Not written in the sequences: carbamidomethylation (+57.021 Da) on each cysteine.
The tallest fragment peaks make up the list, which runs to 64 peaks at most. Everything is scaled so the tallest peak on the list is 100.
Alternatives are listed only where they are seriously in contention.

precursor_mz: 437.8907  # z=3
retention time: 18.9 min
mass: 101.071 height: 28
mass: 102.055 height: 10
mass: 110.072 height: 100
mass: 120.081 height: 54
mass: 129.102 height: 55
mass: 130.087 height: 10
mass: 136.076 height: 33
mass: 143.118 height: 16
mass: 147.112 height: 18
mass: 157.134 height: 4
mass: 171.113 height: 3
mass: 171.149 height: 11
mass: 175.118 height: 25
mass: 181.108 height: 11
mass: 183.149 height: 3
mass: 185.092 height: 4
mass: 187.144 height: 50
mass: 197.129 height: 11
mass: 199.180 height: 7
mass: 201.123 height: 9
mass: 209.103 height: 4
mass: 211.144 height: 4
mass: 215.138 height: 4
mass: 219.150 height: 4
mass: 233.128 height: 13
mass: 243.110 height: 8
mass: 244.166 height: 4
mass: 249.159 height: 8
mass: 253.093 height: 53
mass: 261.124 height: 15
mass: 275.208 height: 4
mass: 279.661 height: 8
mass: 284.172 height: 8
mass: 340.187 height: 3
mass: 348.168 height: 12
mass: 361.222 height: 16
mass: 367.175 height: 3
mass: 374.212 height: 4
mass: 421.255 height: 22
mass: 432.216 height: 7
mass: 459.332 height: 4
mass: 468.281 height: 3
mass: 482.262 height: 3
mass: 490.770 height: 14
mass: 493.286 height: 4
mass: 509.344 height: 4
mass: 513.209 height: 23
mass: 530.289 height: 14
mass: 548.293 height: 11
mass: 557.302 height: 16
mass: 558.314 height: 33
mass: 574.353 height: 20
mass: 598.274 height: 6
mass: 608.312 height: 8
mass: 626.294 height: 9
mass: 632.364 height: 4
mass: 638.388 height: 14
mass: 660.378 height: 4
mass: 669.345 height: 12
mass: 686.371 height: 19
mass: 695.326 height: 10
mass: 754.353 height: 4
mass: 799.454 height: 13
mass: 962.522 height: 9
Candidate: HDPYIQHFVR
Reliability: 0.99
Next best: n/a
Formula: C61H86N18O15 | Monoisotopic mass: 1310.6520 Da | Mass error: -1.3 ppm | Cleavages seen: 7 of 9 | Protein's organism: Homo sapiens | Observed mass: 1310.650 Da
Annotation:
175.118: y1+
421.255: y3+
558.314: y4+
279.661: y4++
686.371: y5+
799.454: y6+
962.522: y7+
530.289: y8++
253.093: b2+
513.209: b4+
626.294: b5+
754.353: b6+
669.345: y5-NH3+
432.216: prec-NH3+++
233.128: int PY-CO
261.124: int PY
101.071: immonium Q
110.072: immonium H
120.081: immonium F
136.076: immonium Y

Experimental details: The sample is from Homo sapiens. The sample: run type: fraction series; strain: Hep3B; material: cells; health: hepatocellular carcinoma; method: Q Exactive, data-dependent LC-MS/MS; fraction: fraction 5. Fragmentation by HCD.